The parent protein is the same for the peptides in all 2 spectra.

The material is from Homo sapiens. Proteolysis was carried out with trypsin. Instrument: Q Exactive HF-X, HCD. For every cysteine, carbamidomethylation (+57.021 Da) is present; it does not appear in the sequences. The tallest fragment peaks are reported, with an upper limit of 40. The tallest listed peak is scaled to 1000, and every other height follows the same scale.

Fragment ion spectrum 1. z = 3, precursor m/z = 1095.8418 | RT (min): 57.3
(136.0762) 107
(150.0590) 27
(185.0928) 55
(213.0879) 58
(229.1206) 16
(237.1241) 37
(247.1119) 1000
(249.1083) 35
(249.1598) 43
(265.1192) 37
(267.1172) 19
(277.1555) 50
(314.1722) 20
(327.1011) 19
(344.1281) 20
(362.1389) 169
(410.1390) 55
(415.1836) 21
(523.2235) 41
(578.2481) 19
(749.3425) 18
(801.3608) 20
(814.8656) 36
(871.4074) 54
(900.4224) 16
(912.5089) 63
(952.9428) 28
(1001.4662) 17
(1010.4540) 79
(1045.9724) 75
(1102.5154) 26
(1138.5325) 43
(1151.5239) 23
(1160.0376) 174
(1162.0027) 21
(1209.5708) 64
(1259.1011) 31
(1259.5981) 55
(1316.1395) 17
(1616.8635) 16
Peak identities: 150.0590 y1; 247.1119 y2; 362.1389 y3; 265.1192 b2; 801.3608 b7; 900.4224 b8; 1001.4662 b9; 1138.5325 b10; 749.3425 b13(2+); 814.8656 b14(2+); 871.4074 b15(2+); 952.9428 b16(2+); 1010.4540 b17(2+); 1045.9724 b18(2+); 1102.5154 b19(2+); 1160.0376 b20(2+); 1209.5708 b21(2+); 1259.1011 b22(2+); 344.1281 y3-H2O; 1151.5239 b20-NH3(2+); 237.1241 a2; 185.0928 int(PD-CO); 213.0879 int(PD); 229.1206 int(LD); 249.1598 int(YL-CO); 277.1555 int(YL); 314.1722 int(DVV); 410.1390 int(YMD); 415.1836 int(DALD); 523.2235 int(MLYD); 136.0762 immonium Y; 1259.5981 b22(2+)+i
Putative peptide: TYLNGDHVTHPDFMLYDALDVVLYMDPM (99%)

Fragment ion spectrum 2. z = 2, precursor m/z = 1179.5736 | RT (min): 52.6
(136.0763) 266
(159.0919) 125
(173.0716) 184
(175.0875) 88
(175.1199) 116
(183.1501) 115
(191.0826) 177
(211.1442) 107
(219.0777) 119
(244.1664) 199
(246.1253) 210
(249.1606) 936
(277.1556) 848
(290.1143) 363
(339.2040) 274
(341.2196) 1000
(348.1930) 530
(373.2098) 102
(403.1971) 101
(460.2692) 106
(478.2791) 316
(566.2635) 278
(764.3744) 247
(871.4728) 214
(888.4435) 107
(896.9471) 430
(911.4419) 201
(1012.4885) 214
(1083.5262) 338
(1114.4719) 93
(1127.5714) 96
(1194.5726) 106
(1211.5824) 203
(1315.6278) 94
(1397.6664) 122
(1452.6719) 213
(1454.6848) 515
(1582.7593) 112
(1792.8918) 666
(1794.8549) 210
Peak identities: 244.1664 y2; 341.2196 y3; 478.2791 y4; 764.3744 y8; 911.4419 y9; 1012.4885 y10; 1083.5262 y11; 1211.5824 y12; 1397.6664 y13; 1454.6848 y14; 1582.7593 y15; 1792.8918 y17; 896.9471 y17(2+); 277.1556 b2; 348.1930 b3; 566.2635 b4; 460.2692 y4-H2O; 249.1606 a2; 183.1501 int(PL-CO); 211.1442 int(PL); 290.1143 int(AW[+31.9898]); 339.2040 int(PLQ); 403.1971 int(IAW[+31.9898]); 136.0763 immonium Y; 159.0919 immonium W
Putative peptide: YIAW[+31.9898]PLQGWQATFGGGDHPPK (90%)

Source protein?
Glutathione S-transferase class-mu 26 kDa isozyme (P08515, Schistosoma japonicum).

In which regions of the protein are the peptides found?
TYLNGDHVTHPDFMLYDALDVVLYMDPM (141-168), YIAWPLQGWQATFGGGDHPPK (198-218).

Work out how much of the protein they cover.
Coverage by residue: 49 of 218 (22%).